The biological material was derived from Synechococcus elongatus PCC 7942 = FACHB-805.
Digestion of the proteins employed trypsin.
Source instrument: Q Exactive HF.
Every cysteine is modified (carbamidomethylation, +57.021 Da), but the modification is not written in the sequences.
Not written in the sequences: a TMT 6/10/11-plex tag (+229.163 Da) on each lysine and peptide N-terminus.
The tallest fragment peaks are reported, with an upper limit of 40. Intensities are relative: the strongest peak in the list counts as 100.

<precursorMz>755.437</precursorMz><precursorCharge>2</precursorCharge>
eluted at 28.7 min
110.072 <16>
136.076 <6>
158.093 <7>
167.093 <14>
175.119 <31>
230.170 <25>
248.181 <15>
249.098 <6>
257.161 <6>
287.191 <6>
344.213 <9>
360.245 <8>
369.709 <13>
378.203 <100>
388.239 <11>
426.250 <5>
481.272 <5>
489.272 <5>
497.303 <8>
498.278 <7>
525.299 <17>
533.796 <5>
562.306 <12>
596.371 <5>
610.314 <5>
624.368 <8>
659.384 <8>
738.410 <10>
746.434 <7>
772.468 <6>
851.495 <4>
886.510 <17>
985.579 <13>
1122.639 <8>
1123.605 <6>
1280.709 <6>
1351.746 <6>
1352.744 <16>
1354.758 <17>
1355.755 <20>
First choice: GTHVNISGAGIVR
Reliability: 99%
Other possibilities: none found
Mods: only the fixed ones | Matched intensity: 52% | Bonds covered: 10 of 12 | From protein: Iron deficiency-induced protein A (idiA, Q31L64) | Precursor neutral mass: 1508.859 Da | Order not fixed by the main ion series: S7-G8, I11-V12
Marked peaks:
110.072 <16> imm H
136.076 <6> none
158.093 <7> y1-NH3
167.093 <14> none
175.119 <31> y1
230.170 <25> tag ion
248.181 <15> none
249.098 <6> none
257.161 <6> y2-NH3
287.191 <6> b1
344.213 <9> none
360.245 <8> a2
369.709 <13> none
378.203 <100> none
388.239 <11> b2
426.250 <5> b6(2+)
481.272 <5> none
489.272 <5> b8-H2O(2+)
497.303 <8> a3
498.278 <7> b8(2+)
525.299 <17> b3
533.796 <5> b9(2+)
562.306 <12> b10(2+)
596.371 <5> a4
610.314 <5> none
624.368 <8> b4
659.384 <8> y7
738.410 <10> b5
746.434 <7> precursor-H2O(2+)
772.468 <6> y8
851.495 <4> b6
886.510 <17> y9
985.579 <13> y10
1122.639 <8> y11
1123.605 <6> b10
1280.709 <6> none
1351.746 <6> none
1352.744 <16> none
1354.758 <17> none
1355.755 <20> none